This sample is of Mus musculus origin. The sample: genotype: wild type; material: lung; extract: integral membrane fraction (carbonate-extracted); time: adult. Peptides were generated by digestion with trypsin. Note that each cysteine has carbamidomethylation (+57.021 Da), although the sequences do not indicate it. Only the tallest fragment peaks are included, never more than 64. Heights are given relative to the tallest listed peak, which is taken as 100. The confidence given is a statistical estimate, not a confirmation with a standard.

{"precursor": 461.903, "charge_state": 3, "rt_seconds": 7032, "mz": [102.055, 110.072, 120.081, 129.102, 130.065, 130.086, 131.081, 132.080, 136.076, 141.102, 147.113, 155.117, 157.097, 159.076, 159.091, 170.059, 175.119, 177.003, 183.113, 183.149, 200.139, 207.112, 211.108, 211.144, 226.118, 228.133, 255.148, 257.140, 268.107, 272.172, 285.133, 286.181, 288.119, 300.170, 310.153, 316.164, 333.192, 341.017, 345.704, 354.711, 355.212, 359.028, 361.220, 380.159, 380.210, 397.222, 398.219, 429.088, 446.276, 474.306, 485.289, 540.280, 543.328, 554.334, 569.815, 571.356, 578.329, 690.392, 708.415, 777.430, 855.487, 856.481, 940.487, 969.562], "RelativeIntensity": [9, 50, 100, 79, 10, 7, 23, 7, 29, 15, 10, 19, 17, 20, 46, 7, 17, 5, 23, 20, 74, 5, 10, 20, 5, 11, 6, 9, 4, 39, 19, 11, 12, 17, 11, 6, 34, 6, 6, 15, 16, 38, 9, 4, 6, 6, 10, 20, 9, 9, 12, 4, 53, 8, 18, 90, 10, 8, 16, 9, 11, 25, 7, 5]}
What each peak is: 147.11 y1 | 333.19 y2 | 446.28 y3 | 543.33 y4 | 690.39 y5 | 345.70 y5++ | 777.43 y6 | 940.49 y7 | 157.10 b2 | 130.09 y1-NH3 | 316.16 y2-NH3 | 380.21 y6-H2O++ | 226.12 b3-H2O | 129.10 a2 | 288.12 SAE internal | 397.22 PLW internal | 102.06 imm E | 120.08 imm F | 136.08 imm Y | 159.09 imm W
Best hit: GVSAEYSFPLWK, probability 0.99
Molecular formula: C67H94N14O18
Calculated mass: 1382.6871 Da
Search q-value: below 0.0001
Protein match: Sorting and assembly machinery component 50 homolog (Samm50, Q8BGH2)
Residues: 210-221
Species: Mus musculus
Neutral mass: 1382.687 Da
Stretches of unproven order: G1-V2, S3-E5
Likely also present: NLWLFHPIVSR (3+, m/z 461.26): 175.12 y1 | 228.13 b2 | 361.22 y3 | 474.31 y4 | 571.36 y5 | 708.42 y6 | 855.49 y7